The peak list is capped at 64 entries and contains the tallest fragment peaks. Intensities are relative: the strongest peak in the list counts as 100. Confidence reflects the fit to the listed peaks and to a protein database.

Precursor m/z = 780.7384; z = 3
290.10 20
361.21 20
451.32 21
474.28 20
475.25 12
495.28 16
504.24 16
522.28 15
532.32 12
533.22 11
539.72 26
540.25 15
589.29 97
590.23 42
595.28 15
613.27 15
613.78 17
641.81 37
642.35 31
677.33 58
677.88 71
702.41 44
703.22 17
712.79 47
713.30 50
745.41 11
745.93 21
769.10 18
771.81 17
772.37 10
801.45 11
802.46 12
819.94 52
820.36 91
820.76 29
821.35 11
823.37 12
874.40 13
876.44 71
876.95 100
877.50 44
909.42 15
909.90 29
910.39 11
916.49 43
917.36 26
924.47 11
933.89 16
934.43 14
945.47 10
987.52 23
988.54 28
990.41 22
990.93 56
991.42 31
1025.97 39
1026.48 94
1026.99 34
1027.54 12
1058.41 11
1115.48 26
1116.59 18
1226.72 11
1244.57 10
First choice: (tmtpro)-GAVGSFTTAEGAADVLDLADR
Certainty: very high
Alternatives: none
Modifications: a TMTpro tag on the N-terminus | Bond coverage: 14 of 20 | Protein: Hydrolase, alpha/beta fold family (KY5_6285c, A0A291QIM4) | Residues the ladder does not order: G1-V3, G4-F6, T8-A9, D20-R21
Fragment matches:
y2: 290.10
y3: 361.21
y4: 474.28
y5: 589.29
y6: 702.41
y7: 801.45
y8: 916.49
y9: 987.52
y10: 1058.41
y11: 1115.48
y12: 1244.57
b3: 532.32
b6: 823.37
b7: 924.47
b10^2+: 613.27
b11^2+: 641.81
b12^2+: 677.33
b13^2+: 713.30
b15^2+: 820.36
b17^2+: 933.89
b18^2+: 990.93
b19^2+: 1026.48
y17^2+ or b16^2+: 876.44
y5 13C: 590.23
y6 13C: 703.22
y8 13C: 917.36
y11 13C: 1116.59

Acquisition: Source organism: Streptomyces formicae. Experimental condition: material: whole-cell biomass; medium: SFM agar; time: 5 days growth. Proteins were subjected to digestion with trypsin. The instrument in this experiment was Orbitrap Eclipse; ions were fragmented by CID. Fragment masses are of low resolution, good to about 0.5 m/z.